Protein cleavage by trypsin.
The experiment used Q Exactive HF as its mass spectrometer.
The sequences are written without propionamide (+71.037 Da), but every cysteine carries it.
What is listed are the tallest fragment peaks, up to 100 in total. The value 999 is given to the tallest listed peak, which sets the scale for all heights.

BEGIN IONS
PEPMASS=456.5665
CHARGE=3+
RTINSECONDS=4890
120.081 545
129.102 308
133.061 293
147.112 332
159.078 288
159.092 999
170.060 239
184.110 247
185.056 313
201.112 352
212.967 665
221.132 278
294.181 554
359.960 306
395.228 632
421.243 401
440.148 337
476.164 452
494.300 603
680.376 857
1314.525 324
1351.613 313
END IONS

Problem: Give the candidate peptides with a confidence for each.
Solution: DDSSAVIWVTFK, 99%

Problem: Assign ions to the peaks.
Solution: 120.081 [F immonium]; 129.102 [y1-H2O]; 147.112 [y1]; 159.092 [W immonium]; 294.181 [y2]; 395.228 [y3]; 476.164 [b5]; 494.300 [y4]; 680.376 [y5]

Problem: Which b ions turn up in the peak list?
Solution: b5.

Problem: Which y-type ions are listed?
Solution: y1, y2, y3, y4 and y5.

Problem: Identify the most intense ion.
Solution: The peak at m/z 159.092 is the ion W immonium, which here means the immonium ion of tryptophan.